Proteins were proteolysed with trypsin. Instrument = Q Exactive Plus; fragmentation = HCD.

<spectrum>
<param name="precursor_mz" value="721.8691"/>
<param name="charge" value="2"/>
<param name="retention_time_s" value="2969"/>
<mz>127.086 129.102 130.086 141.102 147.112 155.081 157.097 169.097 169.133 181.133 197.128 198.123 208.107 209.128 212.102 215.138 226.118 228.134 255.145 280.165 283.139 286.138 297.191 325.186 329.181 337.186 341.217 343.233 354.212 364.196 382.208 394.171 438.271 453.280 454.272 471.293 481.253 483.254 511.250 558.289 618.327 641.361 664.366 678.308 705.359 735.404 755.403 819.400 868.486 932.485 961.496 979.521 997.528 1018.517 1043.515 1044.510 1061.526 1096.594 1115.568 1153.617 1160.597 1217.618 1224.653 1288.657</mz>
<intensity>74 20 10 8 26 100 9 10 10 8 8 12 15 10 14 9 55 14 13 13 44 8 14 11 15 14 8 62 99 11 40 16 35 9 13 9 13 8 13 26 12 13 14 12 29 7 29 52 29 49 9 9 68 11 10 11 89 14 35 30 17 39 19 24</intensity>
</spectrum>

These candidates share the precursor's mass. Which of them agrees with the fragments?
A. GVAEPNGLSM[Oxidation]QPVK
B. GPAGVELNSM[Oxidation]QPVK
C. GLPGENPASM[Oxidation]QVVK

Selected: B, GPAGVELNSM[Oxidation]QPVK. Matched b and y ions by option: 7 for A, 16 for B and 2 for C.

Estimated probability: 99%
Peak annotations:
ion	m/z
b2	155.081
a5	354.212
y9	1061.526
a2	127.086
y9-CH4SO	997.528
y3	343.233
b3	226.118
y7	819.400
y8	932.485
b4	283.139
b5	382.208
y11	1217.618
y11-CH4SO	1153.617
y6	705.359
y7-CH4SO	755.403
y8-CH4SO	868.486
y1	147.112
y12	1288.657
y1-H2O	129.102
y12-CH4SO	1224.653
y10	1160.597
b3-H2O	208.107
y10-CH4SO	1096.594
a4	255.145
b6	511.250
y6-CH4SO	641.361
a3	198.123
y5	618.327
b5-H2O	364.196
y9-H2O iso1	1044.510
QPV internal	325.186
y1-NH3	130.086
y9-H2O	1043.515
PA internal	169.097
PV-CO internal	169.133
y4	471.293
y4-H2O	453.280
GV internal	157.097
PV internal	197.128
PA-CO internal	141.102
GVE internal	286.138
Likely also present: GGITPGPEAPEPPPK, 2+, precursor 722.38. Ions: b3 228.134, b4 329.181, y3 341.217, y4 438.271, b6 483.254, y6 664.366, y7 735.404, y9 961.496, y10 1018.517, y11 1115.568